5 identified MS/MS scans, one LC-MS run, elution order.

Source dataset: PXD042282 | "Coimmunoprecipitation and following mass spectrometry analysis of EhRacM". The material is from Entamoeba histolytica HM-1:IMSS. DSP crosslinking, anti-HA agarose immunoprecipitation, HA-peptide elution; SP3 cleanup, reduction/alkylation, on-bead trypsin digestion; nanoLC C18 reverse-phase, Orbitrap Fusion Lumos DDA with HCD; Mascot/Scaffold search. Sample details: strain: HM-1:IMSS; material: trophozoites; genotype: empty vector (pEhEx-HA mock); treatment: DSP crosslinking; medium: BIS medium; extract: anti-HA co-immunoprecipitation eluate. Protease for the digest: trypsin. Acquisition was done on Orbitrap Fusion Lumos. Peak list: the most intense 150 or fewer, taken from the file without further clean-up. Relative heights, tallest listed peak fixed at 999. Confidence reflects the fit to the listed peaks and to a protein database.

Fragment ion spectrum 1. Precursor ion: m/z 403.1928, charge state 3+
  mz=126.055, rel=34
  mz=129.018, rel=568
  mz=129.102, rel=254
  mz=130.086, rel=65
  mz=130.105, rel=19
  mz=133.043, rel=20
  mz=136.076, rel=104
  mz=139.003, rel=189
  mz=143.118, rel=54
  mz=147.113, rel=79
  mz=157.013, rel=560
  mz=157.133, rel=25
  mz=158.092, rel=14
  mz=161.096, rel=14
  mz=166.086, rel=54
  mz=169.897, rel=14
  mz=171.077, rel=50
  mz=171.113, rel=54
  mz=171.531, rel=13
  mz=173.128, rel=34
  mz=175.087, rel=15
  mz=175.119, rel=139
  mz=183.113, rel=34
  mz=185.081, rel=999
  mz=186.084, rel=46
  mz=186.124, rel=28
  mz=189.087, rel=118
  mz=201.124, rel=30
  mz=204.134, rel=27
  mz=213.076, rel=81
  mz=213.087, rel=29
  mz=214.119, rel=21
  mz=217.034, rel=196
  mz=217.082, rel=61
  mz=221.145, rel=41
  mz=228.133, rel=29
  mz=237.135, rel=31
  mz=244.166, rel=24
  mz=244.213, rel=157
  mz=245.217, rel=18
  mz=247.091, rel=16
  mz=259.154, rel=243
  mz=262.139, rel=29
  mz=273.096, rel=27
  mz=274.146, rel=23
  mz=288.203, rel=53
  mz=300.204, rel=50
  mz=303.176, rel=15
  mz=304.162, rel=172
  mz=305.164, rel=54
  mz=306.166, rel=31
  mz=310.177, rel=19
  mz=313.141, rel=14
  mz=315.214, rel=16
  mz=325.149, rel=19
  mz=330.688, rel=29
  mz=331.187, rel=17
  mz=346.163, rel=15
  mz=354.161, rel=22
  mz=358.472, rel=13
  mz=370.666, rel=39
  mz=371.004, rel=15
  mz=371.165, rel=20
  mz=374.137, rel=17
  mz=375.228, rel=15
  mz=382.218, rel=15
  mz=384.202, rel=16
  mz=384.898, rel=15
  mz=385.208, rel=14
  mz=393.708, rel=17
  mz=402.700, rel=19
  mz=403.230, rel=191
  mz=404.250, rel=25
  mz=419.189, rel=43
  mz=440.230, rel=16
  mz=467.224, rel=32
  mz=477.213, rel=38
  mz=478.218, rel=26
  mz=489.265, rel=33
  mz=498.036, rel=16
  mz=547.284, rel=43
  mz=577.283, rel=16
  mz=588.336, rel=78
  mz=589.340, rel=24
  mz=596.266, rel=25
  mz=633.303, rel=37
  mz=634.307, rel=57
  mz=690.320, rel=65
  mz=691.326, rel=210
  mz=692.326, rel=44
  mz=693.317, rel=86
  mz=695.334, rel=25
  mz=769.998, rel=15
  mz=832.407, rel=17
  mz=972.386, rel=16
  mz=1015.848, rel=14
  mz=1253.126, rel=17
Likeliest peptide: VM[+15.9949]EGDLKDER [90%]
Identified fragments:
- y2, 304.162
- y1, 175.119
- y2 M+1, 305.164
- y3, 419.189
- y4, 547.284
- b2-CH4SO, 183.113
- y5²⁺, 330.688
- y4²⁺, 274.146
- y5²⁺ M+1, 331.187
- y1-NH3, 158.092

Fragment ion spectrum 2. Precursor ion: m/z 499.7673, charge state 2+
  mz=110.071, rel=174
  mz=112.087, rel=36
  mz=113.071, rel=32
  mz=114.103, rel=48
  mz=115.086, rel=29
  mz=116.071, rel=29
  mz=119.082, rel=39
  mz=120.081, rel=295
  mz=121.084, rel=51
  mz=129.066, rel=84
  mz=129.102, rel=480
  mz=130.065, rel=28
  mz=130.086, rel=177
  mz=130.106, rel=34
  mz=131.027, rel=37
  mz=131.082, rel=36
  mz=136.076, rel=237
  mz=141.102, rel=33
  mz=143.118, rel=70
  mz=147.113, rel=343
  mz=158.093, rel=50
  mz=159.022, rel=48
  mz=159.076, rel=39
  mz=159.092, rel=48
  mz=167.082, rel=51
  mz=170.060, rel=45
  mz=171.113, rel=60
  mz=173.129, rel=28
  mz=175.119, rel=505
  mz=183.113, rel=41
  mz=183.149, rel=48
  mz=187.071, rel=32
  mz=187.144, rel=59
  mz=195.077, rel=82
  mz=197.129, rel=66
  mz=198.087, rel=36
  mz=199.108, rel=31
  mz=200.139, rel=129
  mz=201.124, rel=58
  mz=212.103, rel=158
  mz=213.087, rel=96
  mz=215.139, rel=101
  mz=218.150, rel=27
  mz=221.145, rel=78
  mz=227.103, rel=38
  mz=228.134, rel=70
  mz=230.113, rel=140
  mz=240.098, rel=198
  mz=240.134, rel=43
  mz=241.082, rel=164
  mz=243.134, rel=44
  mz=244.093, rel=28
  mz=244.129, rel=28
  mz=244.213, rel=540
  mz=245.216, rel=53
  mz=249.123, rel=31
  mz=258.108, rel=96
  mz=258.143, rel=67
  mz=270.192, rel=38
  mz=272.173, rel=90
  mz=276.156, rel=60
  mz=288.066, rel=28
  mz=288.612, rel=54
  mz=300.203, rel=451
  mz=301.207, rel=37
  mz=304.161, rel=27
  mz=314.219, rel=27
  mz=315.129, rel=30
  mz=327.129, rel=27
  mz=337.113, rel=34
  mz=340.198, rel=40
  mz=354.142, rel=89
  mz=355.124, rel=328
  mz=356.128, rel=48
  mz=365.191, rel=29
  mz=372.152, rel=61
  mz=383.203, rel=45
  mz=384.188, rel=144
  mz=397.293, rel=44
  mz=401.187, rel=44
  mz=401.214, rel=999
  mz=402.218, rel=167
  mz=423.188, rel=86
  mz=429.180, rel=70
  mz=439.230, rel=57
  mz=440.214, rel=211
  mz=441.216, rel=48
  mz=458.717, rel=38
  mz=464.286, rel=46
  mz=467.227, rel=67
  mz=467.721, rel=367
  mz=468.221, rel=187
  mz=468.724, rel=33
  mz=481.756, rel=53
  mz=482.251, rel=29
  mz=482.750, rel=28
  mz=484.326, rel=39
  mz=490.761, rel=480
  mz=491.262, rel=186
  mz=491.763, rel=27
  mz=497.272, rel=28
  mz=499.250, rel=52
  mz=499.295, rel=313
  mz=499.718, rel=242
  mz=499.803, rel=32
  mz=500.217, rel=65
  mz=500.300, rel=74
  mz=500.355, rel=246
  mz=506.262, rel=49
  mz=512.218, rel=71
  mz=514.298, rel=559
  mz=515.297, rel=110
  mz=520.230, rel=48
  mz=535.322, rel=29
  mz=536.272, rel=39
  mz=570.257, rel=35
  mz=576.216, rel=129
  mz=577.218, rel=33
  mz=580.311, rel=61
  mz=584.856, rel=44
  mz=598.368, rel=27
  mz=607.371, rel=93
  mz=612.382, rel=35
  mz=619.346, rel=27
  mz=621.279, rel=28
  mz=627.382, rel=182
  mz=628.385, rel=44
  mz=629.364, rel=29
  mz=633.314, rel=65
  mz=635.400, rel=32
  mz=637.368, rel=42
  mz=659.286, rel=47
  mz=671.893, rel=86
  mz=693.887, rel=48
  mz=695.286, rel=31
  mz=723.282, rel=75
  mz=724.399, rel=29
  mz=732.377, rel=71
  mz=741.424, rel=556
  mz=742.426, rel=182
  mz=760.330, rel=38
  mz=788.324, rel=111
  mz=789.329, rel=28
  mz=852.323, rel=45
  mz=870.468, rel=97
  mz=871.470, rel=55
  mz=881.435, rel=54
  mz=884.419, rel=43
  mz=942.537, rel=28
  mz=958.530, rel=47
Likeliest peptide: QENIIPER [99%]
Identified fragments:
- y3, 401.214
- y4, 514.298
- y6, 741.424
- y1, 175.119
- p-H2O²⁺, 490.761
- b3-NH3, 355.124
- b2-H2O, 240.098
- p-H2O²⁺ M+1, 491.262
- y5, 627.382
- y6 M+1, 742.426
- y3 M+1, 402.218
- b2-NH3, 241.082
- y3-NH3, 384.188
- a2, 230.113
- y4 M+1, 515.297
- y7, 870.468
- b2, 258.108
- b3-H2O, 354.142
- b4-H2O, 467.227
- b3, 372.152
- b5-H2O, 580.311
- y7 M+1, 871.470
- y1-NH3, 158.093
- b3-NH3 M+1, 356.128
- y3-H2O, 383.203
- y5 M+1, 628.385
- imm. R-NH3, 112.087
- y6-NH3, 724.399
- y4-NH3, 497.272
- y2, 304.161
- p-H2O²⁺ M+2, 491.763

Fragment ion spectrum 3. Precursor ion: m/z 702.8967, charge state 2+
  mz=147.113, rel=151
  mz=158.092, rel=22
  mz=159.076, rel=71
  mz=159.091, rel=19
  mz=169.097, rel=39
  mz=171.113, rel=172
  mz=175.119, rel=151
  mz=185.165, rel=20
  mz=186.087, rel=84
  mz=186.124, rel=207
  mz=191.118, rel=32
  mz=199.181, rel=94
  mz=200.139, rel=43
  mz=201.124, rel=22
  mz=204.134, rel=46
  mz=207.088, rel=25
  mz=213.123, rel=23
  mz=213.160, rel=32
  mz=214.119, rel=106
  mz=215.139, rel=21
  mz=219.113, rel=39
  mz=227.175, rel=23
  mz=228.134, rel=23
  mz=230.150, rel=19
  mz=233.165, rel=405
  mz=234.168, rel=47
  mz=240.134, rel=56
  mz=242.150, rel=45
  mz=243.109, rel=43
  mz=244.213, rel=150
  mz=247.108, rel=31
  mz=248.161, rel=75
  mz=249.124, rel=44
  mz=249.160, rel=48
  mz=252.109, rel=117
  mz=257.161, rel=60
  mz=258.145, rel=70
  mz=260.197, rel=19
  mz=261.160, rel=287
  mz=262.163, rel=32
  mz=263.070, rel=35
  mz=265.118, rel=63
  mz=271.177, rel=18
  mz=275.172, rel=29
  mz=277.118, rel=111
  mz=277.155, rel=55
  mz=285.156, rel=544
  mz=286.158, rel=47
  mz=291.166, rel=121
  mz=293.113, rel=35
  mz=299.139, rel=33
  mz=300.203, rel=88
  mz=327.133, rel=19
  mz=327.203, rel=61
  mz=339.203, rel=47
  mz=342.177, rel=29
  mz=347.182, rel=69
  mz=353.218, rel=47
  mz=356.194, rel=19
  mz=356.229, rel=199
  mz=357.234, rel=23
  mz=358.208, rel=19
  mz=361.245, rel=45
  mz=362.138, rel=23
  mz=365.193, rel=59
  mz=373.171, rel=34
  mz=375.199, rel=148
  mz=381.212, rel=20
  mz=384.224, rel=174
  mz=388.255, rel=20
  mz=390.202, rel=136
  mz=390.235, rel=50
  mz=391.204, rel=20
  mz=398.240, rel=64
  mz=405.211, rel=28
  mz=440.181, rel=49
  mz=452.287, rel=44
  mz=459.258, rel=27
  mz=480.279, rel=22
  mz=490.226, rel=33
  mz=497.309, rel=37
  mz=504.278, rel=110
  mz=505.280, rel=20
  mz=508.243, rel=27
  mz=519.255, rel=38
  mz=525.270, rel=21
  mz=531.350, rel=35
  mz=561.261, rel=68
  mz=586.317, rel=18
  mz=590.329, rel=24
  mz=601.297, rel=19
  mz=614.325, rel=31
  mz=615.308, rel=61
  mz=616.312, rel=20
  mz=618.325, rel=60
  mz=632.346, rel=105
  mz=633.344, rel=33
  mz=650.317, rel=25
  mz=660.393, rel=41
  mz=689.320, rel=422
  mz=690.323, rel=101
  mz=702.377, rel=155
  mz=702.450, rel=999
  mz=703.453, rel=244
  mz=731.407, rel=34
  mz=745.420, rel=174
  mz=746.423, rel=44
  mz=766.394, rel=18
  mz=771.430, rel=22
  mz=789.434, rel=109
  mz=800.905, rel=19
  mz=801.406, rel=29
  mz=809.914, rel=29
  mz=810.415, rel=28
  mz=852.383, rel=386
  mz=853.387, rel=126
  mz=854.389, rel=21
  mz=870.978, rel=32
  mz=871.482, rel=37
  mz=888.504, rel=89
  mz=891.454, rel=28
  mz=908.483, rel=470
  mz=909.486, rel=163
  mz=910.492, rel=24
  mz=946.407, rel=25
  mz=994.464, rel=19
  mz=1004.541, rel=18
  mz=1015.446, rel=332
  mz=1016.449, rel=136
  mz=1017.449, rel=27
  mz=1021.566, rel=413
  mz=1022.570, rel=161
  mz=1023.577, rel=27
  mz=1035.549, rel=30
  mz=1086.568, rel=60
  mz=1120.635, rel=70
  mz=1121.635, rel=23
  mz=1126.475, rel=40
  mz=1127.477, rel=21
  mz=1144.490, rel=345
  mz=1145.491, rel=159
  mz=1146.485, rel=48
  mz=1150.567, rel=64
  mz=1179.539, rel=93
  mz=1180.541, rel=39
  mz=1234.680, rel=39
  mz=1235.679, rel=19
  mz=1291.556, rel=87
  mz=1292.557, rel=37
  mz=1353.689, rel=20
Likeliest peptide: VANVIYIQNVSGK [99%]
Identified fragments:
- b3, 285.156
- y8, 908.483
- y9, 1021.566
- y2-H2O, 186.124
- a4, 356.229
- b4, 384.224
- y7, 745.420
- b2, 171.113
- y8 M+1, 909.486
- y9 M+1, 1022.570
- y1, 147.113
- y3, 291.166
- y5, 504.278
- y10, 1120.635
- internal ANVI, 398.240
- internal NVI, 327.203
- y6-NH3, 615.308
- a3, 257.161
- y4, 390.235
- b3 M+1, 286.158
- y2, 204.134
- y7 M+1, 746.423
- y11, 1234.680
- internal YIQN, 519.255
- b5, 497.309
- y6-H2O, 614.325
- internal QNV, 342.177
- internal YIQ, 405.211
- y8-NH3, 891.454
- y9 M+2, 1023.577
- y8 M+2, 910.492
- y10 M+1, 1121.635
- a4 M+1, 357.234
- b5-NH3, 480.279
- y5 M+1, 505.280
- y6-NH3 M+1, 616.312
- internal IQN, 356.194
- y11 M+1, 1235.679
- y9-NH3, 1004.541
Probably co-isolated: IFEYYGAADAER/2 at m/z 702.82, with y1 175.119, b2 261.160, y3 375.199, b3 390.202, y4 490.226, y5 561.261, y7 689.320, y8 852.383, y9 1015.446, y10 1144.490, y11 1291.556

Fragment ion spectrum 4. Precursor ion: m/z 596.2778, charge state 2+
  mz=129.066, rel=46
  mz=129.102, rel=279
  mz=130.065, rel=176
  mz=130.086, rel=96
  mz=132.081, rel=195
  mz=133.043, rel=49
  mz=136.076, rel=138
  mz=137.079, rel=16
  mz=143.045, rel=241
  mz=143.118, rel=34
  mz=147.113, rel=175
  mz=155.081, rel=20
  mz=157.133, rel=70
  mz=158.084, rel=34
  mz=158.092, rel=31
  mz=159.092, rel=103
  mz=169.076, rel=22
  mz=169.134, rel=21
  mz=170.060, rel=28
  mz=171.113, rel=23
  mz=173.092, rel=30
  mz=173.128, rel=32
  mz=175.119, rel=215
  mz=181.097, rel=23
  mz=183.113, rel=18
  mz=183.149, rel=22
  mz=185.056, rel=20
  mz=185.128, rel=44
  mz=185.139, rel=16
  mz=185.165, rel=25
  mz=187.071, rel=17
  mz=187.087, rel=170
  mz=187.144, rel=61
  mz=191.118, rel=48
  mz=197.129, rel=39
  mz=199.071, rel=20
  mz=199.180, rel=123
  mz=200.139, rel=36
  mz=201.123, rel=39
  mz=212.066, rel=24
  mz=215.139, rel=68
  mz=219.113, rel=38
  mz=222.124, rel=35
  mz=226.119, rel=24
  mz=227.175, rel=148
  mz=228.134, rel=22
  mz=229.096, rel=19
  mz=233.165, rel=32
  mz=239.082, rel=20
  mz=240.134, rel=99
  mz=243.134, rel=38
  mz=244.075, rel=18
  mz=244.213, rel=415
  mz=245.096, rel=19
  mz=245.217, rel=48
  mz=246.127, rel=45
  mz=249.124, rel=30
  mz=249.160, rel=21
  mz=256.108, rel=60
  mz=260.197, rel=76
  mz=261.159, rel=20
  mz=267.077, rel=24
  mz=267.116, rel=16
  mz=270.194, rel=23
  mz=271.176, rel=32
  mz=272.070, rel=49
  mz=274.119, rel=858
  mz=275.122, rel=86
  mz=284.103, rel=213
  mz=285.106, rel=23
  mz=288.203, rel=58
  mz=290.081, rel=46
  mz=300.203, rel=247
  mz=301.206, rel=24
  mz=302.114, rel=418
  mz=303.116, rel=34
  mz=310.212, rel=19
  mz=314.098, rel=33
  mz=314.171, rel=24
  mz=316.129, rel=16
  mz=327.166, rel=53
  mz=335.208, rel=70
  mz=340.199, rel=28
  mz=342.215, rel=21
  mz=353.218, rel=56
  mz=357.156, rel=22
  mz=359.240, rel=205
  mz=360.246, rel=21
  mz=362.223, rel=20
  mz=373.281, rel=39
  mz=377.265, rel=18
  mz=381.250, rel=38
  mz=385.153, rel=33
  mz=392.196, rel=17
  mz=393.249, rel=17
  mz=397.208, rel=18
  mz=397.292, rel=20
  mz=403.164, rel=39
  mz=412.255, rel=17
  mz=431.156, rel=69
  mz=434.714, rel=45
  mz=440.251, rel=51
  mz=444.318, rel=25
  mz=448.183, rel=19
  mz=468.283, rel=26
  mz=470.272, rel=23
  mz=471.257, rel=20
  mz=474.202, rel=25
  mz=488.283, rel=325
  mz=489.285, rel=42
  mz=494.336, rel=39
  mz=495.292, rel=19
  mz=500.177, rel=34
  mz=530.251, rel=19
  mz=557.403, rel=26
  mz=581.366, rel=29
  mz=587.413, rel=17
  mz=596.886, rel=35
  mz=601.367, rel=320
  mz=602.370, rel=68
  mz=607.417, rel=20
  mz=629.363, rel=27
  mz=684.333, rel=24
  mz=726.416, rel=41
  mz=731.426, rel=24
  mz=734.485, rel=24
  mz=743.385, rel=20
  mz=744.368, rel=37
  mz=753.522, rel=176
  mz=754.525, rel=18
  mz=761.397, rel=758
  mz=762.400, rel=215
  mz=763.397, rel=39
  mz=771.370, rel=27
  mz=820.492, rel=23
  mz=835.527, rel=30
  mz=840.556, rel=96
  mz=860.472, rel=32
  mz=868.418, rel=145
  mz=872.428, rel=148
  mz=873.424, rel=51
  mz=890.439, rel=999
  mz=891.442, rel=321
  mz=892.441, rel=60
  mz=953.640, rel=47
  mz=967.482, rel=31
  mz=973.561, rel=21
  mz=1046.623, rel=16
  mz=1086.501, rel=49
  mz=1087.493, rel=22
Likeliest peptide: DWEC[+57.0215]IEALR [99%]
Identified fragments:
- y7, 890.439
- a2, 274.119
- y6, 761.397
- b2, 302.114
- y4, 488.283
- y7 M+1, 891.442
- y5, 601.367
- y1, 175.119
- y6 M+1, 762.400
- b2-H2O, 284.103
- y3, 359.240
- y7-H2O, 872.428
- imm. W, 159.092
- a2 M+1, 275.122
- internal AL-CO, 157.133
- b3, 431.156
- internal IE-CO, 215.139
- y5 M+1, 602.370
- y7 M+2, 892.441
- y2, 288.203
- y7-H2O M+1, 873.424
- imm. C(cam), 133.043
- internal EC[+57.0215]-H2O, 272.070
- internal EC[+57.0215], 290.081
- internal AL, 185.128
- y4 M+1, 489.285
- a3, 403.164
- y6 M+2, 763.397
- internal IE, 243.134
- y6-NH3, 744.368
- b2 M+1, 303.116
- y2-NH3, 271.176
- y1-NH3, 158.092
- internal C[+57.0215]IEA, 474.202
- internal IEA, 314.171
- y2-H2O, 270.194
- y4-H2O, 470.272
- b2-H2O M+1, 285.106
- y3-NH3, 342.215
- y3 M+1, 360.246
- y6-H2O, 743.385
- y4-NH3, 471.257
- y8-NH3²⁺, 530.251
- internal WE, 316.129

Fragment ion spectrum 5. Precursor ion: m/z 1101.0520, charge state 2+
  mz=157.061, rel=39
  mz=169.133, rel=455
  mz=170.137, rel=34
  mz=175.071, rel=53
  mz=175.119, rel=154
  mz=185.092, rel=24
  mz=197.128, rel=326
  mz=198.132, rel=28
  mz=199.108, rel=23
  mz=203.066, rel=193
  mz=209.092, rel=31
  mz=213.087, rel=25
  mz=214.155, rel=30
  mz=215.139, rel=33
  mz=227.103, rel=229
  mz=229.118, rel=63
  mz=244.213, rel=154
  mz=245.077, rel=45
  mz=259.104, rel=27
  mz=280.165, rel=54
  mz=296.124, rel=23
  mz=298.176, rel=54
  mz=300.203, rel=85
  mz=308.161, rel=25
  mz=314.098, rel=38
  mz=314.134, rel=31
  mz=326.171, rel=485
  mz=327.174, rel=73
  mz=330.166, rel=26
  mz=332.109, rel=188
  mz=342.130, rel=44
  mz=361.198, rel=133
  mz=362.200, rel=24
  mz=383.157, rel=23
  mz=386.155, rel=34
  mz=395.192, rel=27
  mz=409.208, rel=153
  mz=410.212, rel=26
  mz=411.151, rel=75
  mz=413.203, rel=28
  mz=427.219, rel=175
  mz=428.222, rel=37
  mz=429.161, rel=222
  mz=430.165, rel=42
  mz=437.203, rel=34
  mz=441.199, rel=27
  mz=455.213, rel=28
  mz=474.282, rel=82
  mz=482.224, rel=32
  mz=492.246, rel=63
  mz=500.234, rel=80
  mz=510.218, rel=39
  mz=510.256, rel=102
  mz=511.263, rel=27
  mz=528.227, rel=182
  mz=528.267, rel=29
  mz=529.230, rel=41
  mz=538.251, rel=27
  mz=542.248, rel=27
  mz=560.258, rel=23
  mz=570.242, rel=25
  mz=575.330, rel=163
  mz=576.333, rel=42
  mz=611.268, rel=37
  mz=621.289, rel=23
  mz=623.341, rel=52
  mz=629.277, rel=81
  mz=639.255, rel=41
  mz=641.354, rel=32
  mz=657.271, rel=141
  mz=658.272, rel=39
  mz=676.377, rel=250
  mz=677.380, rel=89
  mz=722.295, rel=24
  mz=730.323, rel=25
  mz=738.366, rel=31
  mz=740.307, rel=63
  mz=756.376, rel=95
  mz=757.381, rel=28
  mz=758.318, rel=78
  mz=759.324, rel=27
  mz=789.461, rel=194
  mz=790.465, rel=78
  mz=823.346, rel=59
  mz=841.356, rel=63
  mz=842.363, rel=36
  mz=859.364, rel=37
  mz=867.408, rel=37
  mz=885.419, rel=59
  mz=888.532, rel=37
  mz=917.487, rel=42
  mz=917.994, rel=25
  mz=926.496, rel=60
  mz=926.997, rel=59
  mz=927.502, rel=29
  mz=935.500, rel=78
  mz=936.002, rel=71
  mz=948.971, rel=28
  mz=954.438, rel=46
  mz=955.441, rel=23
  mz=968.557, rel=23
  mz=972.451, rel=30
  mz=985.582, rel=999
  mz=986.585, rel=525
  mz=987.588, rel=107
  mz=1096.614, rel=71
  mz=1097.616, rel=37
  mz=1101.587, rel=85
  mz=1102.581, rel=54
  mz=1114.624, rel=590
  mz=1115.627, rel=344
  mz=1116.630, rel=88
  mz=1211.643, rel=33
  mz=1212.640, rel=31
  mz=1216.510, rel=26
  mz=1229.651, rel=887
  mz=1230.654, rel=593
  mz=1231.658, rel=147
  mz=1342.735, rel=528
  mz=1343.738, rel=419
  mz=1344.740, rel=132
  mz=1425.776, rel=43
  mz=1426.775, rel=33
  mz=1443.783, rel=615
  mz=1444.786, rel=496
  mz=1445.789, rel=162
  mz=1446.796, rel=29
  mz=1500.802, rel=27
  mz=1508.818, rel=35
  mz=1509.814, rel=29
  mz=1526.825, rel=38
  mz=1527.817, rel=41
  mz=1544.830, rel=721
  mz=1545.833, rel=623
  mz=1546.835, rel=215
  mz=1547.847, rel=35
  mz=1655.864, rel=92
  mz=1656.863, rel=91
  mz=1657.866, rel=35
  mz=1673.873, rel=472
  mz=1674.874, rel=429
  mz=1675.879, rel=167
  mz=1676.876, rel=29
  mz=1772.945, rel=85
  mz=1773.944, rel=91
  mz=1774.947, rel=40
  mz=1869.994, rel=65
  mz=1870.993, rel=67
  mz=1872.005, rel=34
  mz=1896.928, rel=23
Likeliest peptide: SDEPVETTLDEPVLTTLWR [99%]
Identified fragments:
- y8, 985.582
- y10, 1229.651
- y13, 1544.830
- y13 M+1, 1545.833
- y12, 1443.783
- y10 M+1, 1230.654
- y9, 1114.624
- y11, 1342.735
- y8 M+1, 986.585
- y12 M+1, 1444.786
- internal EPV, 326.171
- y14, 1673.873
- internal PV-CO, 169.133
- y14 M+1, 1674.874
- y11 M+1, 1343.738
- y9 M+1, 1115.627
- internal PV, 197.128
- y5, 676.377
- internal EP, 227.103
- b4, 429.161
- y13 M+2, 1546.835
- y6, 789.461
- b2, 203.066
- b3, 332.109
- b5, 528.227
- internal PVET, 427.219
- y14 M+2, 1675.879
- y4, 575.330
- y12 M+2, 1445.789
- y1, 175.119
- y10 M+2, 1231.658
- b6, 657.271
- y2, 361.198
- y11 M+2, 1344.740
- y8 M+2, 987.588
- y14-H2O, 1655.864
- y15 M+1, 1773.944
- y14-H2O M+1, 1656.863
- y5 M+1, 677.380
- y9 M+2, 1116.630
- y15, 1772.945
- y3, 474.282
- a6, 629.277
- a5, 500.234
- y16²⁺, 935.500
- y6 M+1, 790.465
- b7, 758.318
- b4-H2O, 411.151
- internal EPV M+1, 327.174
- y9-H2O, 1096.614
- y16²⁺ M+1, 936.002
- y16 M+1, 1870.993
- y16, 1869.994
- internal VE, 229.118
- b8-H2O, 841.356
- b7-H2O, 740.307
- y16-H2O²⁺, 926.496
- y16-H2O²⁺ M+1, 926.997
- a2, 175.071
- b9-H2O, 954.438
- internal DE, 245.077
- internal DEP, 342.130
- y12-H2O, 1425.776
- y4 M+1, 576.333
- b4 M+1, 430.165
- b6-H2O, 639.255
- y13-NH3, 1527.817
- b5 M+1, 529.230
- y15 M+2, 1774.947
- b6 M+1, 658.272
- b5-H2O, 510.218
- b3-H2O, 314.098
- y13-H2O, 1526.825
- y7, 888.532
- b8, 859.364
- y9-H2O M+1, 1097.616
- internal PVET M+1, 428.222
- b8-H2O M+1, 842.363
- y13 M+3, 1547.847
- y14-H2O M+2, 1657.866
- internal PV-CO M+1, 170.137
- y16 M+2, 1872.005
- y10-H2O, 1211.643
- internal TL, 215.139
- y12-H2O M+1, 1426.775
- internal PVETTL, 641.354
- internal EP-H2O, 209.092
- y10-H2O M+1, 1212.640
- b9, 972.451
- y14 M+3, 1676.876
- y16-H2O²⁺ M+2, 927.502
- internal PVETT, 528.267
- y12 M+3, 1446.796
- internal EPVE, 455.213
- internal PV M+1, 198.132
- b7 M+1, 759.324
- internal DEPV, 441.199
- b11, 1216.510
- internal VET, 330.166
- internal EPV-H2O, 308.161
- a7, 730.323
- y2 M+1, 362.200
- b9-H2O M+1, 955.441
- internal EP-CO, 199.108
- y8-NH3, 968.557